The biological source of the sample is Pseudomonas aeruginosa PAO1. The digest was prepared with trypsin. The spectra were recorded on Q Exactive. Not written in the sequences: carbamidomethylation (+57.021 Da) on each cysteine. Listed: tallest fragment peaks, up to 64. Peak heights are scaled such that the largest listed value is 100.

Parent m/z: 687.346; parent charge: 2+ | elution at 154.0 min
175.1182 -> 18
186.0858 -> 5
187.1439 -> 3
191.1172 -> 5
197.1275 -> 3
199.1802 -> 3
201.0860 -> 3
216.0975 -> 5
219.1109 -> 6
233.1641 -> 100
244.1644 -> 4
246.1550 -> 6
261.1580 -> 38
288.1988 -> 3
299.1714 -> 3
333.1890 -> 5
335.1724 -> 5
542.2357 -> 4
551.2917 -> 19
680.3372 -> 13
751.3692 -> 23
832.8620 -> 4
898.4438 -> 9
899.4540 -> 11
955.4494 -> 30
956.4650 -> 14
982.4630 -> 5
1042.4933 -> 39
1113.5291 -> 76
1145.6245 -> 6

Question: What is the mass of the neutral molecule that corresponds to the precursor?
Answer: 1372.677 Da [(m/z − 1.00728) × 2].

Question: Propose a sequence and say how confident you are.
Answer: FIASGFAEAFASR (confidence 0.99)

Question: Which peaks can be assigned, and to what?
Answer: 175.12 y1, 191.12 internal FA-CO, 201.09 internal AE, 216.10 internal ASG, 219.11 internal FA, 233.16 a2, 261.16 b2, 333.19 y3, 551.29 y5, 680.34 y6, 751.37 y7, 898.44 y8, 955.45 y9, 1042.49 y10, 1113.53 y11

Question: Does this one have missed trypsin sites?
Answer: No missed cleavages.

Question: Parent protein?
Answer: Glucokinase (glk, Q9HZ46), residues 281 to 293.

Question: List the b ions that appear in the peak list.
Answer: b2.